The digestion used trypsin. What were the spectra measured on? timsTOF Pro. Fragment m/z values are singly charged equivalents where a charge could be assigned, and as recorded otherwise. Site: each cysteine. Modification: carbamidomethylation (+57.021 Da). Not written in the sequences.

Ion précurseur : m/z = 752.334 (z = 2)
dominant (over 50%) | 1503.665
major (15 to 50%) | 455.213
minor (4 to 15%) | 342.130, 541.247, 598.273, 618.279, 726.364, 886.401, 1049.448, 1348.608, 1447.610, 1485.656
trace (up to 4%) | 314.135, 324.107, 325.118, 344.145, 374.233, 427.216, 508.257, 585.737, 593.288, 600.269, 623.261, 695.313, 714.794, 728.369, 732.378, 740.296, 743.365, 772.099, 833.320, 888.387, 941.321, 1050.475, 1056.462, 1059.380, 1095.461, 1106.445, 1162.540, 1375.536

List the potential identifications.
(+26.02)-EGEIYCKGCYAK
Posterior probability: 0.90

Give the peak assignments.
ion	m/z
parent	1503.67
b4	455.21
y5	598.27
b3	342.13
y11	1348.61
y7	886.40
b5	618.28
y8	1049.45
y6	726.36
y4	541.25
b5-H2O	600.27
b9-NH3	1106.45
y9	1162.54
b7-H2O	888.39
a3	314.14

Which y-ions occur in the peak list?
y4, y5, y6, y7, y8, y9 and y11.

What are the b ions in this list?
b3, b4 and b5.

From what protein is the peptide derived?
Cysteine and glycine-rich protein 2 (CSRP2, Q16527), residues 162 to 173.